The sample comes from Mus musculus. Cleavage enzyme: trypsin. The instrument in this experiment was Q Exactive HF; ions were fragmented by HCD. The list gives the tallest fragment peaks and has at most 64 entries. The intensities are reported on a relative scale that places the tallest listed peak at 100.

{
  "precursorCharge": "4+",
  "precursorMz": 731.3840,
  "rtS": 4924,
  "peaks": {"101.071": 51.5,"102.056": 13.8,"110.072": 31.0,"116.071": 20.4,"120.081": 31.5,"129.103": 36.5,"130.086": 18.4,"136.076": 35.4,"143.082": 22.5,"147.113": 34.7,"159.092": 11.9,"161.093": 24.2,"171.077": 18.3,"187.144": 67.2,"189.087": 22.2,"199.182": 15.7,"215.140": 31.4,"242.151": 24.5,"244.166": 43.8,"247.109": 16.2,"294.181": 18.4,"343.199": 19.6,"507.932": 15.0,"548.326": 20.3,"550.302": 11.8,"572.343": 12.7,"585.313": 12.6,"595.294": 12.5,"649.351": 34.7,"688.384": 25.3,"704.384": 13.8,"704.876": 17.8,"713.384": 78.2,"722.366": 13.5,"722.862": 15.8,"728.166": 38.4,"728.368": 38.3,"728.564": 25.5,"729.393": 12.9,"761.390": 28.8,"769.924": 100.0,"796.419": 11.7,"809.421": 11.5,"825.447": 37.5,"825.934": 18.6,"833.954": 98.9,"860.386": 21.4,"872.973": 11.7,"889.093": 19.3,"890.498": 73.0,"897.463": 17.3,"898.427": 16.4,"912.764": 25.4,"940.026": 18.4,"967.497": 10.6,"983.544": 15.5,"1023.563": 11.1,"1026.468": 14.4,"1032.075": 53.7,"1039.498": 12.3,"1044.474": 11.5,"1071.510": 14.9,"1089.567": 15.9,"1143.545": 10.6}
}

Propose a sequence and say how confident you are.
TLQWDTDPSVLQLQSDSELGRRLHK
Reliability: firm

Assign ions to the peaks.
y13^2+ = 769.924, y14^2+ = 833.954, y12^2+ = 713.384, y15^2+ = 890.498, a2 = 187.144, y18^2+ = 1032.075, imm Q = 101.071, y14-NH3^2+ = 825.447, y1-H2O = 129.103, y1 = 147.113, y11^2+ = 649.351, b2 = 215.140, imm H = 110.072, y18^3+ = 688.384, int(LQ) = 242.151, b7 = 860.386, y9^2+ = 548.326, b3 = 343.199, y16^2+ = 940.026, y1-NH3 = 130.086, y12-NH3^2+ = 704.876, y17^2+ = 983.544, b9-H2O = 1026.468, y12-H2O^2+ = 704.384, imm E = 102.056, imm W = 159.092, b9 = 1044.474, y18-NH3^2+ = 1023.563, b10 = 1143.545

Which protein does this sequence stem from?
Cytoplasmic dynein 1 intermediate chain 1 (Dync1i1, O88485), residues 106 to 130.

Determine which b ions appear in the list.
b2, b3, b7, b9 and b10.